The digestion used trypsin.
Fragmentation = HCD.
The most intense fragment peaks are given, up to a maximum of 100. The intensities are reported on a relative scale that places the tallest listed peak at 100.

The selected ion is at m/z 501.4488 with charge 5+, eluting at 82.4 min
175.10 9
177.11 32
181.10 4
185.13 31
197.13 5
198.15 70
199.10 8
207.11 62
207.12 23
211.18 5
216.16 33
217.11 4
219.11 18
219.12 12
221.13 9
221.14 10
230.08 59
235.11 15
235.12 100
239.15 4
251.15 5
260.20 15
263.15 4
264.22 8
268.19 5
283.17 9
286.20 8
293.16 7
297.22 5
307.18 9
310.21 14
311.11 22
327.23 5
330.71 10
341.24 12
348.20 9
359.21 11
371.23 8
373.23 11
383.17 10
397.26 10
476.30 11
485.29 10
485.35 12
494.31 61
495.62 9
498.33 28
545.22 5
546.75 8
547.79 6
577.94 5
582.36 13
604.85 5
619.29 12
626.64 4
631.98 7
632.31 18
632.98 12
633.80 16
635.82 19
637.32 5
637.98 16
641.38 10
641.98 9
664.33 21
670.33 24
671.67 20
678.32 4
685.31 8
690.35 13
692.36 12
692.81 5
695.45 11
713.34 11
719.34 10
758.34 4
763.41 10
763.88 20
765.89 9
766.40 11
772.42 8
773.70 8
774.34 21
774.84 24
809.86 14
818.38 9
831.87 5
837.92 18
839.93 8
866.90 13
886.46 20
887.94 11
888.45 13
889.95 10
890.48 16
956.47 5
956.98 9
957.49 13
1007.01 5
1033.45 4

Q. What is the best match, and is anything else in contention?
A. LAYM(ox)PHTFFIGDHANMFPHLK
Match probability: 99%

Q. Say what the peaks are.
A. y2 +LK at 260.20 | y3 +H at 397.26 | y4 +P at 494.31 | y5 +F at 641.38 | y6 +M at 772.42 | y7 +N at 886.46 | y8 +A at 957.49 | y9^2 +H at 547.79 | y11^2 +GD at 633.80 | y12^2 +I at 690.35 | y13^2 +F at 763.88 | y15^2 +TF at 887.94 | y16^2 +H at 956.47 | y16^3 at 637.98 | y17^3 +P at 670.33 | y18^3 +M(ox) at 719.34 | y19^3 +Y at 773.70 | b2 +LA at 185.13 | b15^3 at 577.94 | y4-18 at 476.30 | int(PHL) at 348.20 | int(YM(ox)PH) at 545.22 | y15^2+i at 888.45 | y16^2+i at 956.98